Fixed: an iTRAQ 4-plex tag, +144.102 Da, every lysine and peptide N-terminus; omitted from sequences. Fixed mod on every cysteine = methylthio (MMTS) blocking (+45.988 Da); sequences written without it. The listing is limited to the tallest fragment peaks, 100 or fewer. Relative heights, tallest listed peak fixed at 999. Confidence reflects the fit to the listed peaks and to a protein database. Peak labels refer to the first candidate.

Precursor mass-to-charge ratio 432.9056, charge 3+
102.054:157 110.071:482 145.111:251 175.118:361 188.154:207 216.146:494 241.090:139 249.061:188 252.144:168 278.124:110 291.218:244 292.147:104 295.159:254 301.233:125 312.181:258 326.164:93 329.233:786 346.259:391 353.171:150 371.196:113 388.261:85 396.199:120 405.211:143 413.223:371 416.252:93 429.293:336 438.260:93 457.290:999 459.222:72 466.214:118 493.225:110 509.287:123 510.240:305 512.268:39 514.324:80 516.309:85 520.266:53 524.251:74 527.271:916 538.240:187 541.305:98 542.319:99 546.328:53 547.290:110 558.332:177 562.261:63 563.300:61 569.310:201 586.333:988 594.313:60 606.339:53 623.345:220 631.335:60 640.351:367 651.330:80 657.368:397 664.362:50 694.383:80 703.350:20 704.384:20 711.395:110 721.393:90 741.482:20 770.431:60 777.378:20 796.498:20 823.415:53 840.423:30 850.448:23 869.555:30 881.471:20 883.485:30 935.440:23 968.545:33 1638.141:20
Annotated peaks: 175.118 y1 +R; 312.181 y2 +H; 413.223 y3 +T; 527.271 y4 +N; 640.351 y5 +L; 711.395 y6 +A; 840.423 y7 +E; 216.146 b1 +A; 329.233 b2 +L; 457.290 b3 +Q; 586.333 b4 +E; 657.368 b5 +A; 396.199 y3-NH3; 510.240 y4-NH3; 823.415 y7-NH3; 569.310 b4-NH3; 188.154 a1; 301.233 a2; 429.293 a3; 102.054 E immonium; 110.071 H immonium; 145.111 whole tag
Best candidate: ALQEALNTHR
Probability correct: 99%
Other possibilities: nothing close
Mods: only the fixed ones
Calculated mass: 1295.7068 Da
Error: -9.1 ppm
Share of listed intensity explained: 62%
Bonds covered: 9 of 9
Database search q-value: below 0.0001
Protein match: Uncharacterized protein (DN052_02170, A0A2W1KU75)
Residues: 239-248
Organism: Acidithiobacillus ferrooxidans
Neutral mass: 1295.695 Da

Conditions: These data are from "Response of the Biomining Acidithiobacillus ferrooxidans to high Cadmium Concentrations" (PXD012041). The sample originates from Acidithiobacillus ferrooxidans ATCC 53993. Recorded for this sample: strain: ATCC 53993; material: cells; itraq mix: control (114), adapted to 100 mM CdSO4 (115), 60 min shock in 75 mM CdSO4 (116). For digestion, trypsin was used. Mass spectrometer used: TripleTOF 5600.